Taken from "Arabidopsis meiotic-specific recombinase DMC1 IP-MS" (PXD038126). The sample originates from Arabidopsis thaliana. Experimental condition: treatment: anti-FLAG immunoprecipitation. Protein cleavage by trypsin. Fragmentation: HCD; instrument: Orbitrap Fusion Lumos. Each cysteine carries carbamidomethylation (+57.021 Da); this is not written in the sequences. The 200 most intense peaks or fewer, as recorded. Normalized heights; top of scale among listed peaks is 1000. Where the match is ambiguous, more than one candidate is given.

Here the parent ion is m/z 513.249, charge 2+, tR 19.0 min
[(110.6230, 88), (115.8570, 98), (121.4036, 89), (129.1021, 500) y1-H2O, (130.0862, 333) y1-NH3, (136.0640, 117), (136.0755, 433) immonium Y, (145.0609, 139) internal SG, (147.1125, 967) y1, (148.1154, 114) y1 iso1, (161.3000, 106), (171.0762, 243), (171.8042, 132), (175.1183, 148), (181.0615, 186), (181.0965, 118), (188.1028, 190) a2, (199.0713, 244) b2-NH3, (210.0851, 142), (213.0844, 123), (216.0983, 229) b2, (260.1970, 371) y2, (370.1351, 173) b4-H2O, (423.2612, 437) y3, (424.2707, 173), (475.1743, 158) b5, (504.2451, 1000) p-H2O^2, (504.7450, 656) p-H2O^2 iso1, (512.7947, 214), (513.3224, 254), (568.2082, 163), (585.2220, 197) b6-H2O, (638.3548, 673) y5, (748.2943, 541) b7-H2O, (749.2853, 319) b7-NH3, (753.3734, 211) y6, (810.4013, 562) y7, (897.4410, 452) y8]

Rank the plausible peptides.
QSGDSQYIK
Certainty: 0.99

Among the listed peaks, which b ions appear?
b2 and b5.